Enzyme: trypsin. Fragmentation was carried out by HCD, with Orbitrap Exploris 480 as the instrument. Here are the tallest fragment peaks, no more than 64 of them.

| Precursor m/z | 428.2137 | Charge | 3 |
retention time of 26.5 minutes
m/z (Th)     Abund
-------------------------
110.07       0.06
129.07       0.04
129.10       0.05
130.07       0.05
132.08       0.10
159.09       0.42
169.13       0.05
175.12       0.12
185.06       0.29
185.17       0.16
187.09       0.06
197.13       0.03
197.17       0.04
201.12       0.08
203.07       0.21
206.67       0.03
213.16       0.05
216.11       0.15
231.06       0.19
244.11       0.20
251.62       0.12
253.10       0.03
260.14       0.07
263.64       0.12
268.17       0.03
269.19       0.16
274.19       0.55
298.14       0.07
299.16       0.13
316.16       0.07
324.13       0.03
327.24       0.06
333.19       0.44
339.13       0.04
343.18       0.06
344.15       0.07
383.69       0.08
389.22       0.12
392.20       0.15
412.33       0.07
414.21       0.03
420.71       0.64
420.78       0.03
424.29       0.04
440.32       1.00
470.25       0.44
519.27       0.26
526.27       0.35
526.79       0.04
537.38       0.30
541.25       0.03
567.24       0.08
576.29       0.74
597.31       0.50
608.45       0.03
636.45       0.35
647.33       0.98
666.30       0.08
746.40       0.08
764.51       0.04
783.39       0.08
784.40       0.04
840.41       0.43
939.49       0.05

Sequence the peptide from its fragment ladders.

From precursor m/z 428.2137 and charge 3+, the neutral mass comes to 1281.619 Da.

Beginning at water plus a proton (19.018), read the y ions from the C-terminus:
y1 175.12: +156.10 = R
y2 274.19: +99.07 = V
y3 389.22: +115.03 = D
y4 526.27: +137.05 = H
y5 597.31: +71.04 = A
y6 783.39: +186.08 = W
y7 840.41: +57.02 = G
y8 939.49: +99.08 = V
How far from the last y ion to MH+? 343.14 = residues not identified by this step

Stepping through the b ions from the N-terminus, beginning from a proton (1.007):
b2 231.06: +230.05 = tentatively D + D
b3 344.15: +113.09 = L/I

So far the sequence reads {230.05}LVGWAHDVR, with masses in place of the unread parts. Leu and Ile weigh the same, so both are written L.

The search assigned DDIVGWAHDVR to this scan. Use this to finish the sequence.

DD weighs 230.054, for the gap of 230.05.
Whole peptide: calculated 1281.610 Da, measured 1281.619.

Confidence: secure
Fragment ions: 110.07: immonium H; 159.09: immonium W; 175.12: y1; 185.17: IV-CO internal; 203.07: a2; 213.16: IV internal; 216.11: GW-CO internal; 231.06: b2; 244.11: GW internal; 253.10: HD internal; 263.64: y4++; 274.19: y2; 299.16: y5++; 324.13: AHD internal; 343.18: VGW internal; 344.15: b3; 383.69: y6-NH3++; 389.22: y3; 392.20: y6++; 414.21: VGWA internal; 420.71: y7++; 470.25: y8++; 526.27: y4; 526.79: y9++; 597.31: y5; 783.39: y6; 840.41: y7; 939.49: y8
Likely interfering peptide: KVVIPVAGWGTR (3+), giving 327.24: b3; 333.19: y3; 440.32: b4; 519.27: y4; 537.38: b5; 576.29: y5; 636.45: b6; 647.33: y6; 764.51: b8